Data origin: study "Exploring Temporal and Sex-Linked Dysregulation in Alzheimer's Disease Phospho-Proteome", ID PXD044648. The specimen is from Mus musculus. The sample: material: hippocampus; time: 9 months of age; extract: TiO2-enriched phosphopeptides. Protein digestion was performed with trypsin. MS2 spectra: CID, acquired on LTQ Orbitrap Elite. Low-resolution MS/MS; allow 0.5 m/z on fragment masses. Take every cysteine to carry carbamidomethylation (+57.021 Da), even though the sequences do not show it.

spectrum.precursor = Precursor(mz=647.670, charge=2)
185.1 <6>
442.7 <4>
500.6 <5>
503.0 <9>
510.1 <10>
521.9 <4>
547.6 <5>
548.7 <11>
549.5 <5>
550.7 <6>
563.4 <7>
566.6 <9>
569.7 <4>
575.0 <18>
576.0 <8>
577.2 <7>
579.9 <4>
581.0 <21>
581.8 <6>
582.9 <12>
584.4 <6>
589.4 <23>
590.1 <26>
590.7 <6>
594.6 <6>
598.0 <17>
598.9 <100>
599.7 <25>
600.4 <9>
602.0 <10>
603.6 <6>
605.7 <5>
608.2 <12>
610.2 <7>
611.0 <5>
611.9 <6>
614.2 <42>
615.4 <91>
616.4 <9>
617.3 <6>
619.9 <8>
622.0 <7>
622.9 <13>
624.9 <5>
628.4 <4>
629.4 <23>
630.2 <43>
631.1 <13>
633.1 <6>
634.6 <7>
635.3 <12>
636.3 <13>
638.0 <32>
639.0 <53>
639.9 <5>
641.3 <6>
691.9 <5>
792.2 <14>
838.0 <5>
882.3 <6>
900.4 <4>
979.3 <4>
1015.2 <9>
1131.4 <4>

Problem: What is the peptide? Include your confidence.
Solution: EEDES(ph)DDDNM(ox)
Conf.: 95%
Alternative assignments: -

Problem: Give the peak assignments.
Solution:
* 503.0 = b(4)
* 510.1 = y(4)
* 598.9 = prec-H3PO4 2+
* 608.2 = y(5)-NH3
* 639.0 = prec-H2O 2+
* 792.2 = y(6)
* 882.3 = b(7)-H2O
* 900.4 = b(7)
* 1015.2 = b(8)

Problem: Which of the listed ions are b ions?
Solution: b4, b7 and b8.

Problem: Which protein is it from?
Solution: Proteasome subunit alpha type-3 (Psma3, O70435), residues 246 to 255.